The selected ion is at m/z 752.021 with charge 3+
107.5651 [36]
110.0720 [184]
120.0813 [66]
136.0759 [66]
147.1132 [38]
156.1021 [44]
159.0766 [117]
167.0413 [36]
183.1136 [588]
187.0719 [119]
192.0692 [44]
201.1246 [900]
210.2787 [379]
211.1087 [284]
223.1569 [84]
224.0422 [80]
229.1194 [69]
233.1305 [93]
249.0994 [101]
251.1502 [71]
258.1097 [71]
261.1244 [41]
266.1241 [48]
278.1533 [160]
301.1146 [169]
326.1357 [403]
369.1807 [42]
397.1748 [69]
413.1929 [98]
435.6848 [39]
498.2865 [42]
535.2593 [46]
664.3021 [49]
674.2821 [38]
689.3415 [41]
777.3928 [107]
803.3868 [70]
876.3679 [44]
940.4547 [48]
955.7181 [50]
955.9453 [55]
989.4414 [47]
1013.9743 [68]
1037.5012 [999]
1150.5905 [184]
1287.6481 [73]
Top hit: EVDANYFQHIPYLEQEMK
Posterior probability: 0.99
Modifications: none
Calculated mass: 2253.0412 Da
Matched intensity: 71%
Backbone bonds with an ion: 10 of 17
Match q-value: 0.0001
From protein: Methionine-binding lipoprotein MetQ (metQ, O32167)
Residues: 79-96
Organism: Bacillus subtilis
Interpreted peaks: 110.0720 is Imm-H | 120.0813 is Imm-F | 136.0759 is Imm-Y | 147.1132 is y1 | 159.0766 is internal DA-CO | 187.0719 is internal DA | 201.1246 is a2 | 211.1087 is b2-H2O | 223.1569 is internal HI-CO | 229.1194 is b2 | 251.1502 is internal HI | 258.1097 is internal EQ | 261.1244 is y2-NH3 | 266.1241 is internal QH | 278.1533 is y2 | 301.1146 is internal DAN | 326.1357 is b3-H2O | 397.1748 is b4-H2O | 413.1929 is internal FQH | 535.2593 is y4 | 664.3021 is y5 | 674.2821 is b6-H2O | 777.3928 is y6 | 940.4547 is y7 | 1037.5012 is y8 | 1150.5905 is y9 | 1287.6481 is y10

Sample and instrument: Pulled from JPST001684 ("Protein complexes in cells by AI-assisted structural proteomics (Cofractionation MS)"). The analysed material came from Bacillus subtilis subsp. subtilis str. 168. enzyme=trypsin. Acquired on Q Exactive.